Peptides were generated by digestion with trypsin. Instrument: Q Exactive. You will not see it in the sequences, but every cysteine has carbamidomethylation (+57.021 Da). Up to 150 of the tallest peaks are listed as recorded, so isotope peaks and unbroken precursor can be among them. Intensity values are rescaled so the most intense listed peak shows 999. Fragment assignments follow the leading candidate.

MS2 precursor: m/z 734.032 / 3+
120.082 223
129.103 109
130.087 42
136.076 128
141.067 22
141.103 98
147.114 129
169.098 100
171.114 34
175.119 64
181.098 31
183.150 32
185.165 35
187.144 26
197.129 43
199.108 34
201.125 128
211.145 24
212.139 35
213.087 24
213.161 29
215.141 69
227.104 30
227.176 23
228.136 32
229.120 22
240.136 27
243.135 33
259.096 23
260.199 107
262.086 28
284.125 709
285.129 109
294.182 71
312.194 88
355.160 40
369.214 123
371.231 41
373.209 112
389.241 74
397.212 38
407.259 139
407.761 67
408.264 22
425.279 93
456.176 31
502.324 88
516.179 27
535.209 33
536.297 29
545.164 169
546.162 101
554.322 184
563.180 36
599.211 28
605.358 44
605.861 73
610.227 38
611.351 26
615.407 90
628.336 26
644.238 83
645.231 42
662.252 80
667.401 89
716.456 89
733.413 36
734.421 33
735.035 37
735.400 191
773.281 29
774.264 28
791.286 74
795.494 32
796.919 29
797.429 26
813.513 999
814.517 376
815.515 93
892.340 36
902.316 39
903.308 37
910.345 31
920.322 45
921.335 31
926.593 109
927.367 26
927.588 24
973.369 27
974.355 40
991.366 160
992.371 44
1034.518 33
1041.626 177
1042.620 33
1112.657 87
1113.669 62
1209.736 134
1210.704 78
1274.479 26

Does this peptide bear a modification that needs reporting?
Yes, as follows: oxidation on M5.

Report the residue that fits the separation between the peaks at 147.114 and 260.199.
The gap equals 113.085 and corresponds to leucine or isoleucine (L/I), which has a residue mass of 113.084.

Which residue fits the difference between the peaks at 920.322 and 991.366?
The residue matching the gap of 71.044 is alanine (A), residue mass 71.037.

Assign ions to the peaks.
129.10 y(1)-H2O, 130.09 y(1)-NH3, 141.10 internal AP-CO, 147.11 y(1), 169.10 internal AP, 171.11 internal PT-CO, 181.10 internal PT-H2O, 183.15 internal IP-CO, 187.14 internal TL-CO, 197.13 internal TL-H2O, 199.11 internal PT, 201.13 internal VE-CO, 211.15 internal IP, 215.14 internal TL, 227.18 internal LL, 229.12 internal VE, 240.14 internal APA, 243.14 internal LE, 260.20 y(2), 262.09 internal NM[Oxidation], 284.13 internal PAD, 285.13 internal PAD M+1, 294.18 internal IPT-H2O, 312.19 internal IPT, 355.16 internal APAD, 371.23 y(3)-H2O, 389.24 y(3), 407.26 y(7)++, 407.76 y(7)++ M+1, 408.26 y(7)++ M+2, 425.28 internal IPTL, 502.32 y(4), 545.16 b(5)-H2O, 546.16 b(5)-H2O M+1, 554.32 internal PTLLE, 563.18 b(5), 605.36 y(11)++, 615.41 y(5), 644.24 b(6)-H2O, 645.23 b(6)-NH3, 662.25 b(6), 667.40 internal PTLLEL, 716.46 y(6), 773.28 b(7)-H2O, 774.26 b(7)-NH3, 791.29 b(7), 795.49 y(7)-H2O, 813.51 y(7), 814.52 y(7) M+1, 815.52 y(7) M+2, 892.34 a(8), 902.32 b(8)-H2O, 903.31 b(8)-NH3, 920.32 b(8), 926.59 y(8), 927.37 b(9)-CH4SO, 927.59 y(8) M+1, 973.37 b(9)-H2O, 974.36 b(9)-NH3, 991.37 b(9), 992.37 b(9) M+1, 1041.63 y(9), 1042.62 y(9) M+1, 1112.66 y(10), 1113.67 y(10) M+1, 1274.48 b(12)

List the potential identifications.
EGDNM[Oxidation]VEEAPADIPTLLELK - 99%

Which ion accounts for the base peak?
m/z 813.513 is assigned as y(7), that is, the last 7 residues (PTLLELK), charge 1+.

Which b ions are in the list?
b5, b6, b7, b8, b9 and b12.

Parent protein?
26S proteasome non-ATPase regulatory subunit 12 homolog A (RPN5A, Q9FIB6), residues 194 to 213; number of other genes with the same peptide: 2.